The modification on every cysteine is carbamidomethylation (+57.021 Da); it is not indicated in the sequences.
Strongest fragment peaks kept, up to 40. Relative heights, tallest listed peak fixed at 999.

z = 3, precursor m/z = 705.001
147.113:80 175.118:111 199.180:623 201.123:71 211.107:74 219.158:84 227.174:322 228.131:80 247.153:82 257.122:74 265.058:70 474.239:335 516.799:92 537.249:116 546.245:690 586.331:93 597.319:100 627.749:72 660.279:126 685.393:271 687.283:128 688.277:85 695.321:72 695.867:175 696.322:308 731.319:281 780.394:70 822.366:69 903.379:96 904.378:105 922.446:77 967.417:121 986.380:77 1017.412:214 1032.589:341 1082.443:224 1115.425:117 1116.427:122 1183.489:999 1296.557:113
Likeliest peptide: VQQQLNSVAQNGDANPNCR, probable, 90%
Monoisotopic mass: 2111.9767 Da | Bonds covered: 7 of 18
Ions assigned:
- 546.25: y4
- 731.32: y6
- 1017.41: y9
- 660.28: y5
- 175.12: y1
- 904.38: y8+i
- 903.38: y8
- 228.13: b2
- 211.11: b2-17
- 780.39: b7-18

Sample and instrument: Species: Nasonia vitripennis. Cleaved with trypsin. The peptides were measured on Q Exactive HF.